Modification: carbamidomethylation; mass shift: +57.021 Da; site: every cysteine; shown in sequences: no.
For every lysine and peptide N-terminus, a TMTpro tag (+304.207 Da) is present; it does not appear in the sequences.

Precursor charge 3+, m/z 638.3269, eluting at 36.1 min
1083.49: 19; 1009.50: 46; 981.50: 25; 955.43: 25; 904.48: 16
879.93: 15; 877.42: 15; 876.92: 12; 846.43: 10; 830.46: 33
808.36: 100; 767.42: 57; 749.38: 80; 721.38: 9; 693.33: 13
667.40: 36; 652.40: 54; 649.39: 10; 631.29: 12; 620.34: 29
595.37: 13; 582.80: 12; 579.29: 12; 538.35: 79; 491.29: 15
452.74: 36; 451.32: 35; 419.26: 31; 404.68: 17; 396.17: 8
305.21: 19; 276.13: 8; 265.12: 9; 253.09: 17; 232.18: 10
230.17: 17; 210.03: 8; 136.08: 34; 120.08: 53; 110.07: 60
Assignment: WEEPYHDGGSK
Chance of being right: 99%
Mods: only the fixed ones | Calculated mass: 1911.9612 Da | Precursor error: -1.2 ppm | Explained intensity: 59% | Bonds covered: 10 of 10
Fragment assignments: y1+ = 451.32 | y2+ = 538.35 | y3+ = 595.37 | y4+ = 652.40 | y5+ = 767.42 | y6+ = 904.48 | y6++ = 452.74 | y8++ = 582.80 | b1+ = 491.29 | b2+ = 620.34 | b3+ = 749.38 | b4+ = 846.43 | b5+ = 1009.50 | b7++ = 631.29 | a3+ = 721.38 | a5+ = 981.50 | internal HD = 253.09 | Imm-H = 110.07 | Imm-Y = 136.08 | cleaved tag = 305.21
Another precursor seems to contribute: NCNDFQYESK, 3+, precursor 638.32. Ions: b2+ = 579.29 | y3+ = 667.40 | b3+ = 693.33 | b4+ = 808.36 | y4+ = 830.46 | b5+ = 955.43 | b6+ = 1083.49

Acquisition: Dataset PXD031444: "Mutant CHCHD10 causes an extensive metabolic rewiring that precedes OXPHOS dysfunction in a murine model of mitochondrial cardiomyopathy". The origin of the sample is Mus musculus. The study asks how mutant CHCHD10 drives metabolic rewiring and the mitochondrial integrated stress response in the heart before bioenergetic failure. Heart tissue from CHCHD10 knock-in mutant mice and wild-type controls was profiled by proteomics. Sample conditions: material: heart. Digestion of the proteins employed trypsin. Acquired on Orbitrap Fusion Lumos with HCD.